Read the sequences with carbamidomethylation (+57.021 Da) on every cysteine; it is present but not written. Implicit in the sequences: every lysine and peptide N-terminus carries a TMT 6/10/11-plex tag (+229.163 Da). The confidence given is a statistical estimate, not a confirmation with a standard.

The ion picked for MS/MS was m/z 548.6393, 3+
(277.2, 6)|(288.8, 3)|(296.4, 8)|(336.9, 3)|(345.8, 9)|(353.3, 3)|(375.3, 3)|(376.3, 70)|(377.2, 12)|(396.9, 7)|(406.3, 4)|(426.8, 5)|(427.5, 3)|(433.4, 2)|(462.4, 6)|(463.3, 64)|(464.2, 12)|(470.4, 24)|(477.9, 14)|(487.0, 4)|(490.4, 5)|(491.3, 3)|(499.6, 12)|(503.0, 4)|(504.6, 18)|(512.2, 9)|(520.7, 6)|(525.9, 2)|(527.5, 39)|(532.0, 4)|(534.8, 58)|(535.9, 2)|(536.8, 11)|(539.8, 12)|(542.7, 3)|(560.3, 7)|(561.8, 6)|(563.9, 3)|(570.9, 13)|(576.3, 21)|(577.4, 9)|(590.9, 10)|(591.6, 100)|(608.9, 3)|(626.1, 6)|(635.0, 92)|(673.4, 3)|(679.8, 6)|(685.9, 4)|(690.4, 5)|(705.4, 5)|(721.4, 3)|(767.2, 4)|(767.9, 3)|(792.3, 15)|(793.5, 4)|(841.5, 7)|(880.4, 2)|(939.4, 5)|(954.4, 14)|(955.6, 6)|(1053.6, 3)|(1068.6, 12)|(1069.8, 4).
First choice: AYQEAFEISK, 99%
Modified residues: only the fixed ones; Chemical formula: C70[13C]8H120N14[15N]2O22; Precursor mass error: -0.7 ppm; Bond coverage: 7 of 9; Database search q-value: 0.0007; Precursor neutral mass: 1642.896 Da; Termini: one end was not made by the enzyme; Stretches of unproven order: A1-Y2, Q3-E4
Annotated peaks: y1 (376.3) | y1 isotope (377.2) | y5^2+ (426.8) | y6^2+ (462.4) | y2 (463.3) | b6^2+ (470.4) | b7^2+ (534.8) | y3 (576.3) | y3 isotope (577.4) | y8^2+ (590.9) | b8^2+ (591.6) | b9^2+ (635.0) | y4 (705.4) | b4 (721.4) | b5 (792.3) | b5 isotope (793.5) | b6 (939.4) | b7 (1068.6)

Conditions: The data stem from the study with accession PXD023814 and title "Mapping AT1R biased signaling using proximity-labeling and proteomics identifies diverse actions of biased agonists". The biological source of the sample is Homo sapiens. Sample details: material: cells (streptavidin-enriched proximity-labeled proteins); genotype: doxycycline-inducible AT1R-APEX overexpression; extract: biotin-streptavidin enrichment; method: TMT multiplexed labeling, Orbitrap. Protease for the digest: trypsin. Spectra were acquired by CID fragmentation. Fragment m/z values are accurate only to about 0.5.